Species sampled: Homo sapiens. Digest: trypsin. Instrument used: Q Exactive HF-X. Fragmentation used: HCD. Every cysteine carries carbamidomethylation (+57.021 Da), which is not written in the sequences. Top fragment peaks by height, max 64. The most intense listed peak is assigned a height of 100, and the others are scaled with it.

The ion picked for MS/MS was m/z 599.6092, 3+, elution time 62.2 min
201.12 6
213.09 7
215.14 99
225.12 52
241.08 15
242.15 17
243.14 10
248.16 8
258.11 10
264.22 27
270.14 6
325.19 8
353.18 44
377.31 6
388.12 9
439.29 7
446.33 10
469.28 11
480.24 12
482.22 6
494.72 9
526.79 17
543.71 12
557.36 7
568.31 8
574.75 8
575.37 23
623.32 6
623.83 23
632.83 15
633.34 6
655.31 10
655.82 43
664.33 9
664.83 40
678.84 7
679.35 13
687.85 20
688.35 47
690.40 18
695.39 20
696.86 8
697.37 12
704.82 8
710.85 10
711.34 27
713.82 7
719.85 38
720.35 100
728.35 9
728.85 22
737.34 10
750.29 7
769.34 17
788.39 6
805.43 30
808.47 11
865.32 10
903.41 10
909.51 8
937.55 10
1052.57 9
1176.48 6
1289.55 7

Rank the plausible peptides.
ELQEM(+15.99)DK(+4.03)DDES(+79.97)LIK(+4.03), very high

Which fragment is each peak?
264.22 = y2 | 377.31 = y3 | 713.82 = y11++ | 243.14 = b2 | 446.33 = y4-H3PO4 | 575.37 = y5-H3PO4 | 690.40 = y6-H3PO4 | 805.43 = y7-H3PO4 | 937.55 = y8-H3PO4 | 469.28 = y8-H3PO4++ | 1052.57 = y9-H3PO4 | 526.79 = y9-H3PO4++ | 664.83 = y11-H3PO4++ | 704.82 = y11-H2O++ | 728.85 = y12-H3PO4++ | 769.34 = y12-NH3++ | 225.12 = b2-H2O | 353.18 = b3-H2O | 482.22 = b4-H2O | 215.14 = a2 | 242.15 = int LQ | 248.16 = int DK(+4.03) | 258.11 = int QE